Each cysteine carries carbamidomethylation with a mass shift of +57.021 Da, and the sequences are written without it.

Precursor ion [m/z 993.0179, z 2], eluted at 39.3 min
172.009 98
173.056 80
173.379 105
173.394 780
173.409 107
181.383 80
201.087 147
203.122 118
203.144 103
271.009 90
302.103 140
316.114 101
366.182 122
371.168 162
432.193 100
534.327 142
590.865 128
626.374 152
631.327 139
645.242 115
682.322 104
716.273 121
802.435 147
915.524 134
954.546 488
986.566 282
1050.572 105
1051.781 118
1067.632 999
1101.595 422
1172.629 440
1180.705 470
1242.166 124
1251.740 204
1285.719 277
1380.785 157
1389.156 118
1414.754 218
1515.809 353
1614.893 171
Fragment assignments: {"y7": 802.435, "y8": 915.524, "y9": 986.566, "y10": 1101.595, "y11": 1172.629, "y12": 1285.719, "y13": 1414.754, "y14": 1515.809, "y15": 1614.893, "b3": 371.168, "b6-18": 682.322}
Top candidate: NQQVTELAN(deam)ALTEVLNAR
Confidence in the match: very strong, 99%
Alternatives: nothing close
Formula: C83H141N25O31 | Mass error: -0.6 ppm | Bond coverage: 9 of 17 | Source protein: Uncharacterized protein (FEAC_02540, A0A0D8FYU5) | Protein's organism: Ferrimicrobium acidiphilum | Stretches of unproven order: N1-Q3, T12-R18

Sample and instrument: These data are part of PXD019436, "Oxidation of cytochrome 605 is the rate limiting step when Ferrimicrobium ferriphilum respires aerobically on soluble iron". Sample origin: Ferrimicrobium acidiphilum DSM 19497. Conditions of this sample: run type: fraction series; strain: DSM 19497; material: cells; fraction: basic reverse phase fraction 10. Proteolysis: trypsin. Instrument and fragmentation method: Orbitrap Fusion, HCD.